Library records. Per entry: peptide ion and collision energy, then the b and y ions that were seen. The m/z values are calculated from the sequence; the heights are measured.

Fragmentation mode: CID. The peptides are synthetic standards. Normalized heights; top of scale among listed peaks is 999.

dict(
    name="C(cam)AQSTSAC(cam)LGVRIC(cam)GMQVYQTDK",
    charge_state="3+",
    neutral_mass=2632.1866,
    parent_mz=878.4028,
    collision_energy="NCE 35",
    ms2={1752.765: (2, "b16"), 1621.724: (1, "b15"), 1564.703: (3, "b14"), 1498.714: (14, "y12"), 1404.672: (5, "b13"), 1342.613: (29, "y11"), 1291.588: (7, "b12"), 1244.048: (41, "b22^2+"), 1237.085: (78, "y22^2+"), 1229.529: (118, "y10"), 1186.534: (73, "b21^2+"), 1137.537: (999, "y20^2+"), 1136.010: (60, "b20^2+"), 1071.981: (100, "b19^2+"), 1069.498: (82, "y9"), 1043.498: (818, "y18^2+"), 1036.419: (9, "b10"), 1012.477: (52, "y8"), 999.982: (421, "y17^2+"), 990.450: (97, "b18^2+"), 979.397: (66, "b9"), 964.463: (282, "y16^2+"), 940.915: (38, "b17^2+"), 884.448: (38, "y15^2+"), 881.436: (6, "y7"), 827.906: (428, "y14^2+"), 811.366: (67, "b15^2+"), 799.395: (94, "y13^2+"), 782.855: (101, "b14^2+"), 753.378: (87, "y6"), 749.861: (392, "y12^2+"), 706.282: (68, "b7"), 702.840: (34, "b13^2+"), 654.309: (88, "y5"), 646.298: (51, "b12^2+"), 635.245: (35, "b6"), 615.268: (26, "y10^2+"), 548.213: (23, "b5"), 535.253: (10, "y9^2+"), 491.246: (30, "y4"), 447.166: (38, "b4"), 441.222: (5, "y7^2+"), 377.193: (5, "y6^2+"), 363.187: (24, "y3"), 360.134: (100, "b3"), 262.140: (8, "y2")}
)

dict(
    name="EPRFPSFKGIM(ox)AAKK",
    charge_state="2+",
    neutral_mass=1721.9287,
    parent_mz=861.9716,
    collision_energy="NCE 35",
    ms2={1593.893: (1, "y14"), 1576.830: (5, "b14"), 1448.735: (6, "b13"), 1377.698: (3, "b12"), 1340.740: (8, "y12"), 1306.661: (2, "b11"), 1193.671: (12, "y11"), 1159.626: (10, "b10"), 1096.618: (3, "y10"), 1046.542: (3, "b9"), 1009.586: (5, "y9"), 989.520: (24, "b8"), 797.450: (999, "y14^2+"), 788.919: (175, "b14^2+"), 748.924: (28, "y13^2+"), 734.423: (25, "y7"), 724.871: (91, "b13^2+"), 714.357: (9, "b6"), 689.353: (2, "b12^2+"), 677.401: (2, "y6"), 653.834: (3, "b11^2+"), 627.325: (4, "b5"), 597.339: (6, "y11^2+"), 580.317: (3, "b10^2+"), 564.317: (3, "y5"), 548.813: (1, "y10^2+"), 530.272: (6, "b4"), 505.297: (3, "y9^2+"), 495.264: (3, "b8^2+"), 431.216: (1, "b7^2+"), 417.282: (2, "y4"), 383.204: (4, "b3"), 346.245: (4, "y3"), 275.208: (3, "y2")}
)

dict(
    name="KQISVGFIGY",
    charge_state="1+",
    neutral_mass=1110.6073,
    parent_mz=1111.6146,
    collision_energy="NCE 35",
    ms2={983.520: (44, "y9"), 930.541: (409, "b9"), 873.519: (999, "b8"), 855.461: (258, "y8"), 760.435: (300, "b7"), 742.377: (122, "y7"), 655.345: (40, "y6"), 613.367: (58, "b6"), 556.345: (208, "b5"), 556.277: (208, "y5"), 499.255: (9, "y4"), 457.277: (38, "b4"), 370.245: (35, "b3"), 352.187: (29, "y3")}
)

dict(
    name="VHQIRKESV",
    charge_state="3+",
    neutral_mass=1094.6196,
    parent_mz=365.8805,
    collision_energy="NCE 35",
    ms2={859.500: (1, "y7"), 762.473: (1, "b6"), 731.441: (3, "y6"), 634.378: (3, "b5"), 618.357: (3, "y5"), 498.783: (999, "y8^2+"), 489.778: (108, "b8^2+"), 478.277: (5, "b4"), 462.256: (4, "y4"), 446.262: (32, "b7^2+"), 430.253: (308, "y7^2+"), 381.740: (9, "b6^2+"), 366.224: (12, "y6^2+"), 334.161: (7, "y3"), 317.693: (23, "b5^2+"), 309.682: (9, "y5^2+"), 237.135: (122, "b2"), 205.118: (11, "y2"), 183.100: (3, "b3^2+"), 118.086: (9, "y1")}
)